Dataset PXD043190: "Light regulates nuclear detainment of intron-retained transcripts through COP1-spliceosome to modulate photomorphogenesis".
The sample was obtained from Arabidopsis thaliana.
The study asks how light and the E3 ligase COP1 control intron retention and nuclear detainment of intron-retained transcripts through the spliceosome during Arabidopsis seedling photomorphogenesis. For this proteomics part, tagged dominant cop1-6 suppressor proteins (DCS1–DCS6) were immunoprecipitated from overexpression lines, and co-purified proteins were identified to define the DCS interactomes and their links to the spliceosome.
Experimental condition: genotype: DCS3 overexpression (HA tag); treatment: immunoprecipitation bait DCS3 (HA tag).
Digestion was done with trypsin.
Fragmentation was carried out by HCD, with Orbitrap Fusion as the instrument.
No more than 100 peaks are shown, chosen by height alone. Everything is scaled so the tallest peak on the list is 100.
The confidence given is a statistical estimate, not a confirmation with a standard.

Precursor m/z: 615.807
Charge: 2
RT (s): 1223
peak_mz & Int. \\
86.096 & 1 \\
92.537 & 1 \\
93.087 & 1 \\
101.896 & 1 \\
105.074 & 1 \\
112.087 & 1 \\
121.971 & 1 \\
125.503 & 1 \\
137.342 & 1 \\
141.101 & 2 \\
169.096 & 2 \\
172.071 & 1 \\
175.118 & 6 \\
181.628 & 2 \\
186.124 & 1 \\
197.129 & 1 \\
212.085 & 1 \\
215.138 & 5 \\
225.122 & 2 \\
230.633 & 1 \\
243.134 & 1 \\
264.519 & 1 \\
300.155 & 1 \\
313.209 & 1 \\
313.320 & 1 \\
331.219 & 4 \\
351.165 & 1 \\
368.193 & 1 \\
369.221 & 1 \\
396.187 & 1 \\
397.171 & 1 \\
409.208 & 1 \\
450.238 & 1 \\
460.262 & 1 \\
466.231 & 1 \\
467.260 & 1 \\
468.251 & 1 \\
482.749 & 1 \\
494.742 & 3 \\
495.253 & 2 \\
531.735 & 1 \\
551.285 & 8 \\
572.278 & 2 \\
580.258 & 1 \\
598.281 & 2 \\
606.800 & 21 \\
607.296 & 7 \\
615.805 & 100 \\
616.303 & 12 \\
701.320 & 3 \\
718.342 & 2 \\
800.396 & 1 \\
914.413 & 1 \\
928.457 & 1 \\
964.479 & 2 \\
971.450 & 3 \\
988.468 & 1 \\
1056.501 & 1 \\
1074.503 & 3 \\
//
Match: ELGNVEEERR
Est. probability: 99%
Explained intensity: 87%
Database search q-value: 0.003
Precursor neutral mass: 1229.599 Da
Fragment matches:
p^2 615.805
p-H2O^2 606.800
p^2 isotope 616.303
y9^2 551.285
p-H2O^2 isotope 607.296
y1 175.118
a2 215.138
y2 331.219
y8^2 494.742
y5-NH3 701.320
y8-NH3 971.450
y4-NH3 572.278
b2-H2O 225.122
b5-H2O 495.253
y5 718.342
y5-NH3^2 351.165
y6-NH3 800.396
y8 988.468
b9 1056.501
y7^2 466.231
y6^2 409.208
b2 243.134
y3 460.262
Imm-R-NH3 112.087
b4-H2O 396.187
int. GN 172.071
b4-NH3 397.171
y2-H2O 313.209
b3 300.155
Imm-L/I 86.096